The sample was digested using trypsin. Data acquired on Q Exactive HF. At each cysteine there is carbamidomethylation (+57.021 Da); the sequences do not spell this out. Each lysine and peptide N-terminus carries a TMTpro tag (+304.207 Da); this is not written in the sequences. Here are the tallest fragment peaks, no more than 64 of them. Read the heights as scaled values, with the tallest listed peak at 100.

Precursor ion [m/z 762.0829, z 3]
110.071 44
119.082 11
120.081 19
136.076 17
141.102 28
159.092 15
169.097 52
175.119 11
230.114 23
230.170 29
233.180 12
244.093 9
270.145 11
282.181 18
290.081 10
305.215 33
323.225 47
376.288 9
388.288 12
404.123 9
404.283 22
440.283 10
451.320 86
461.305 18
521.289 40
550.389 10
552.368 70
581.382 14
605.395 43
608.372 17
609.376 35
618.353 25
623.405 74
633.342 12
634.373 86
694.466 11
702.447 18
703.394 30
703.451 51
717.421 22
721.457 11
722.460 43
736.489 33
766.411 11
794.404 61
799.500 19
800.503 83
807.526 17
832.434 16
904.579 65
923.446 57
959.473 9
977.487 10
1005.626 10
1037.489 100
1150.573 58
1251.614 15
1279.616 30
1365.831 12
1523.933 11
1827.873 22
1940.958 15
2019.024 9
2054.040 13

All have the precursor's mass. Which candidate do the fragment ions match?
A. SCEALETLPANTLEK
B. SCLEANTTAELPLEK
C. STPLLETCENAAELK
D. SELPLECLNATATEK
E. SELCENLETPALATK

SELCENLETPALATK, option E.

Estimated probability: 0.99
Ions assigned: 1037.489 -> b6 | 634.373 -> b3 | 451.320 -> y1 | 623.405 -> y3 | 552.368 -> y2 | 904.579 -> y6 | 794.404 -> b4 | 1150.573 -> b7 | 923.446 -> b5 | 169.097 -> int. PA | 605.395 -> y3-H2O | 521.289 -> b2 | 736.489 -> y4 | 305.215 -> tag ion | 1279.616 -> b8 | 141.102 -> int. PA-CO | 282.181 -> int. PAL | 807.526 -> y5 | 1251.614 -> a8 | 766.411 -> a4 | 270.145 -> int. TPA | 1005.626 -> y7 | 290.081 -> int. CE | 404.123 -> int. CEN | 244.093 -> int. EN